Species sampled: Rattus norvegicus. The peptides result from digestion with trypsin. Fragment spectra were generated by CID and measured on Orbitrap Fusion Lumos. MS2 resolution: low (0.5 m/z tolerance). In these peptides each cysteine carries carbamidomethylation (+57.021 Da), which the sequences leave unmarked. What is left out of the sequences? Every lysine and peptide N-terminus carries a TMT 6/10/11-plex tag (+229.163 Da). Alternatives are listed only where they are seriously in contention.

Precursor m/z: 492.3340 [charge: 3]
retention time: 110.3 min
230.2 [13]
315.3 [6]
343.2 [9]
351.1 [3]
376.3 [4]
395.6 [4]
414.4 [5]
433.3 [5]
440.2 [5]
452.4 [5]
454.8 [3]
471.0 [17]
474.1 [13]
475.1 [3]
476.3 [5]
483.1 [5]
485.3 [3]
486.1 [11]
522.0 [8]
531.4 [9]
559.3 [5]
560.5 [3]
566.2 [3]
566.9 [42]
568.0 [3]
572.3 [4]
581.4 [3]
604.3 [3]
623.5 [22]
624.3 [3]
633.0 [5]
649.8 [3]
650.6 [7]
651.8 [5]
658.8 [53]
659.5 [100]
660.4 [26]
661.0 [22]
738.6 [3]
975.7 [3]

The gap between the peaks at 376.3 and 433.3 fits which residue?
The difference is 57.0, which corresponds to glycine (G), residue mass 57.0.

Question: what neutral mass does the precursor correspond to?
Take the m/z, subtract 1.00728, multiply what remains by 3, and you get 1473.980 Da.

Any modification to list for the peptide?
No, none to report.

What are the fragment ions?
y1 +K 376.3
y2 +G 433.3
y4(2+) +LK 452.4
y6(2+) +AS 531.4
y7(2+) +A 566.9
b2 +IA 414.4
b3 +A 485.3
b4 +S 572.3
b6(2+) +LK 522.0
a1 315.3
b1 or b5(2+) 343.2

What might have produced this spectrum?
IAASLKGK
ID confidence: very strong

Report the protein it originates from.
Ganglioside GM2 activator (Gm2a, A0A8I6A5G9), residues 212 to 219.

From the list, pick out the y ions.
y1, y2, y4, y6 and y7.

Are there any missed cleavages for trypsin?
1; cleavage was missed after K6.

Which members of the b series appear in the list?
b2, b3, b4 and b6.